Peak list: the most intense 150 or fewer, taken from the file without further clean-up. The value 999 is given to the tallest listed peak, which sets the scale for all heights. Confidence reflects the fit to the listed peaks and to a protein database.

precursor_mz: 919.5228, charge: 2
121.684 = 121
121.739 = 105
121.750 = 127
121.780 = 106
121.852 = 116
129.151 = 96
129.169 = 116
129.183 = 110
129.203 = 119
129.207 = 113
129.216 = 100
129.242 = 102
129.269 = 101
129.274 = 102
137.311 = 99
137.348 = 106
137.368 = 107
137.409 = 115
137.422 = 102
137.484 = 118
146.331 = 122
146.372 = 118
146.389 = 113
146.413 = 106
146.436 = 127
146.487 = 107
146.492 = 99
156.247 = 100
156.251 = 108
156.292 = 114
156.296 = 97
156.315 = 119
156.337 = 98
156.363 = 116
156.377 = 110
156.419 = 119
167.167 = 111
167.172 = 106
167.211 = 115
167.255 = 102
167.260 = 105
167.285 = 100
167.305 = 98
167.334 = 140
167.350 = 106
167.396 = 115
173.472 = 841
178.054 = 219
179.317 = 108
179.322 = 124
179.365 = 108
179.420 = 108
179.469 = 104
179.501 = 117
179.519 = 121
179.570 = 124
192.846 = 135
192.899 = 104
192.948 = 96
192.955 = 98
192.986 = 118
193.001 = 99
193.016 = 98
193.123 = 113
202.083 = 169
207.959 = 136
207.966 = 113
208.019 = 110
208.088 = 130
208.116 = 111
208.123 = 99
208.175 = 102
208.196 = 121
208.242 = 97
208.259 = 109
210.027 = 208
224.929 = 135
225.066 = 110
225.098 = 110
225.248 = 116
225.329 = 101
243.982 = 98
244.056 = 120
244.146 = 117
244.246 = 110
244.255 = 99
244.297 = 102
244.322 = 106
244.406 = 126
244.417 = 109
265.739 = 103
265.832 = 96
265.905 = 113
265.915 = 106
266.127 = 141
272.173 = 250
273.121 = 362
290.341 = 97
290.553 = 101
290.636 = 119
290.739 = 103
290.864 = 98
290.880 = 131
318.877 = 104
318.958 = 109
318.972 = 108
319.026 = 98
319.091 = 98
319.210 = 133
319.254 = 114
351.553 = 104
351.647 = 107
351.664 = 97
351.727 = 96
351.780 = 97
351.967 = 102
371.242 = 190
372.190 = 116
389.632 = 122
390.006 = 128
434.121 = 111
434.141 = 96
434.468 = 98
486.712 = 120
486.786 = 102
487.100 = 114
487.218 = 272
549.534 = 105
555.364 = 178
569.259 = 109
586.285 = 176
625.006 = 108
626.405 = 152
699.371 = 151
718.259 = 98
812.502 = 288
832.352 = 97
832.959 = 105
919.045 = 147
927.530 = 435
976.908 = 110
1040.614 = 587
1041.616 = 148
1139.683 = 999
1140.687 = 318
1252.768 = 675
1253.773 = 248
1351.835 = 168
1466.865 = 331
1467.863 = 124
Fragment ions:
202.083	b2
272.173	y2
273.121	b3
371.242	y3
372.190	b4
487.218	b5
555.364	y5
569.259	b6-NH3
586.285	b6
626.405	y6
699.371	b7
812.502	y8
927.530	y9
1040.614	y10
1041.616	y10 M+1
1139.683	y11
1140.687	y11 M+1
1252.768	y12
1253.773	y12 M+1
1351.835	y13
1466.865	y14
1467.863	y14 M+1
Candidate peptides:
1) SNAVDVIVIDSVAALVPR (confidence 0.99)
Mods: none
Molecular formula: C81H140N22O26
Calculated monoisotopic mass: 1837.0309 Da
Error: +0.1 ppm
Bonds covered: 13 of 17
Protein: Protein RecA (recA, Q1PYI7)
Protein positions: 142-159
Observed mass: 1837.031 Da
Order taken from the database: S1-N2, S11-V12, A14-L15, P17-R18

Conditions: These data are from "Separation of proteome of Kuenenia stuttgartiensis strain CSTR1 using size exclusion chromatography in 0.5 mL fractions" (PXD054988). The sample derives from Candidatus Kuenenia stuttgartensis. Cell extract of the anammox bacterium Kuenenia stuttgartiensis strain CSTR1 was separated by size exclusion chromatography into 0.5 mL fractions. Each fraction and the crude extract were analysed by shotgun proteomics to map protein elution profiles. The sample: run type: fraction series; strain: CSTR1; material: cell extract; extract: size exclusion fraction F3 (0.5 mL); fraction: F3. Protease: trypsin. MS/MS on Orbitrap Fusion, fragmentation by HCD.